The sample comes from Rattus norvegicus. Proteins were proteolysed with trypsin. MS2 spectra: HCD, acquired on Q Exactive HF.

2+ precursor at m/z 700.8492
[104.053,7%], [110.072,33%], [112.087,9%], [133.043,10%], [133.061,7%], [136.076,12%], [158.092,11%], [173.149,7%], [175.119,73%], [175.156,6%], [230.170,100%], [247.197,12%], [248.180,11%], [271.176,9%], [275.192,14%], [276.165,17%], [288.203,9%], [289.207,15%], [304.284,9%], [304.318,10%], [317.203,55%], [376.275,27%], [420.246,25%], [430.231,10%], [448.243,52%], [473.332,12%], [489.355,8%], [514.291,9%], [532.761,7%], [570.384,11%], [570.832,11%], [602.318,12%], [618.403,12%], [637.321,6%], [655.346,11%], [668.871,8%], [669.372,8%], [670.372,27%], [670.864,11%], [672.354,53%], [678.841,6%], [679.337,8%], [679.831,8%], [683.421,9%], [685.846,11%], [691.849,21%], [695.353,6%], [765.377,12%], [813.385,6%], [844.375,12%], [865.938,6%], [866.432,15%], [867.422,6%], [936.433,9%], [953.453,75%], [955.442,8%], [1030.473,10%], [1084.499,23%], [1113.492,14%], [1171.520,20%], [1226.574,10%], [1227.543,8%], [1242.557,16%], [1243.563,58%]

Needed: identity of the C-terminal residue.
The residue is arginine (R).

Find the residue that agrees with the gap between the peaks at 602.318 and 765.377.
The separation is 163.059, consistent with tyrosine (Y) at residue mass 163.063.

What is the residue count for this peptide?
The peptide has 10 residues.

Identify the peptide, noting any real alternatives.
[TMT6plex]-SMPGYTC[Carbamidomethyl]SIR
ID confidence: 0.99

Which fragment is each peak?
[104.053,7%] immonium M, [110.072,33%] ?, [112.087,9%] immonium R-NH3, [133.043,10%] immonium C(cam), [133.061,7%] ?, [136.076,12%] immonium Y, [158.092,11%] y1-NH3+, [173.149,7%] ?, [175.119,73%] y1+, [175.156,6%] ?, [230.170,100%] intact tag, [247.197,12%] ?, [248.180,11%] ?, [271.176,9%] y2-NH3+, [275.192,14%] ?, [276.165,17%] ?, [288.203,9%] y2+, [289.207,15%] a1+, [304.284,9%] ?, [304.318,10%] ?, [317.203,55%] b1+, [376.275,27%] ?, [420.246,25%] a2+, [430.231,10%] b2-H2O+, [448.243,52%] b2+, [473.332,12%] ?, [489.355,8%] ?, [514.291,9%] ?, [532.761,7%] ?, [570.384,11%] ?, [570.832,11%] ?, [602.318,12%] b4+, [618.403,12%] ?, [637.321,6%] ?, [655.346,11%] ?, [668.871,8%] ?, [669.372,8%] ?, [670.372,27%] ?, [670.864,11%] ?, [672.354,53%] ?, [678.841,6%] ?, [679.337,8%] ?, [679.831,8%] ?, [683.421,9%] ?, [685.846,11%] ?, [691.849,21%] prec-H2O++, [695.353,6%] ?, [765.377,12%] b5+, [813.385,6%] ?, [844.375,12%] ?, [865.938,6%] ?, [866.432,15%] b6+, [867.422,6%] ?, [936.433,9%] y8-NH3+, [953.453,75%] y8+, [955.442,8%] ?, [1030.473,10%] ?, [1084.499,23%] y9+, [1113.492,14%] b8+, [1171.520,20%] ?, [1226.574,10%] b9+, [1227.543,8%] ?, [1242.557,16%] ?, [1243.563,58%] ?

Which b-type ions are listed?
b1, b2, b4, b5, b6, b8 and b9.

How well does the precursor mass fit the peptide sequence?
The calculated m/z comes out at 700.8468, for an error of +3.4 ppm.

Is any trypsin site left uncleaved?
No.